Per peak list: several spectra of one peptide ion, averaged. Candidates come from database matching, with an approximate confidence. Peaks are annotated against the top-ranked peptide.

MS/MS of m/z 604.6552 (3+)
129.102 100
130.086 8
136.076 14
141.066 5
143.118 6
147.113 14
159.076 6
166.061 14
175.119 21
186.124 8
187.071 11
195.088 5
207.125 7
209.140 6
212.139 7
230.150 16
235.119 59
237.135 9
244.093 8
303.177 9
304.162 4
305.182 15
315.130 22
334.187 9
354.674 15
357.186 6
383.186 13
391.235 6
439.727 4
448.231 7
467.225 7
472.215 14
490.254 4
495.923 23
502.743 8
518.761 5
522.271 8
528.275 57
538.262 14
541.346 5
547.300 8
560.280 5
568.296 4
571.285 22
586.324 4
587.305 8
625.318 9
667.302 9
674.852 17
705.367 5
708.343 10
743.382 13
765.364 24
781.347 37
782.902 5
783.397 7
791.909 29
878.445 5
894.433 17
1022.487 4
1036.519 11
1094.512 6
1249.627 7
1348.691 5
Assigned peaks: y1-H2O 129.102, y1-NH3 130.086, y1 147.113, b2-H2O 212.139, b2 230.150, PHV internal 334.187, y6²⁺ 354.674, y3 357.186, y7²⁺ 383.186, y8²⁺ 439.727, PHVN internal 448.231, y4 472.215, y9²⁺ 490.254, y14³⁺ 495.923, y10²⁺ 518.761, y15³⁺ 528.275, PHVNV internal 547.300, y11²⁺ 568.296, y5 571.285, y12²⁺ 625.318, y13²⁺ 674.852, y6 708.343, y14²⁺ 743.382, y7 765.364, y15-H2O²⁺ 782.902, y15-NH3²⁺ 783.397, y15²⁺ 791.909, y8 878.445, y10 1036.519, y12 1249.627, y13 1348.691
Leading candidate: TKPHVNVGTIGHVDHG(+15.99)K (0.99)
PTMs: oxidation on G16
Share of listed intensity explained: 56%
Order not fixed by the main ion series: T1-K2, H15-G16

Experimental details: Source species: Escherichia coli. Precursor fragmentation: HCD.